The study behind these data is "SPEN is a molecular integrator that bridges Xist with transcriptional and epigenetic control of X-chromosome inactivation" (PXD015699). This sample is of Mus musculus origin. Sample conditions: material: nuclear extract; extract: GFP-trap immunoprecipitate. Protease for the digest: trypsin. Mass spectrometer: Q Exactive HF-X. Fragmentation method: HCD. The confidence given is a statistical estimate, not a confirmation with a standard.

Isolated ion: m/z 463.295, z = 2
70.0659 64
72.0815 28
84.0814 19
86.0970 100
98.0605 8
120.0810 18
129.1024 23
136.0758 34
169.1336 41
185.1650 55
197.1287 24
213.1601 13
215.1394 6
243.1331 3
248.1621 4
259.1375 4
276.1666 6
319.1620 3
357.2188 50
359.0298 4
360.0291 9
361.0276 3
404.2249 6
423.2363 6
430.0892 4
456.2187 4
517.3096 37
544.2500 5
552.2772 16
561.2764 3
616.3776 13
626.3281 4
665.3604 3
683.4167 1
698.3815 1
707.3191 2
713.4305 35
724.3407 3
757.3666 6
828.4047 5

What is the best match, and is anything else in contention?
{"VIPVLQTR": "99%"}

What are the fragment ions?
  276.1666 y2
  404.2249 y3
  517.3096 y4
  616.3776 y5
  713.4305 y6
  357.2188 y6++
  213.1601 b2
  259.1375 y2-NH3
  185.1650 a2
  169.1336 int PV-CO
  197.1287 int PV
  70.0659 Imm-P
  72.0815 Imm-V
  86.0970 Imm-L/I

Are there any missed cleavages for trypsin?
Zero.

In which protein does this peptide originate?
S100P-binding protein (S100pbp, Q9D5K4), residues 282 to 289.

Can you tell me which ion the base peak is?
The ion observed at m/z 86.0970 is Imm-L/I. It represents the immonium ion of leucine or isoleucine.

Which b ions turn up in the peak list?
b2.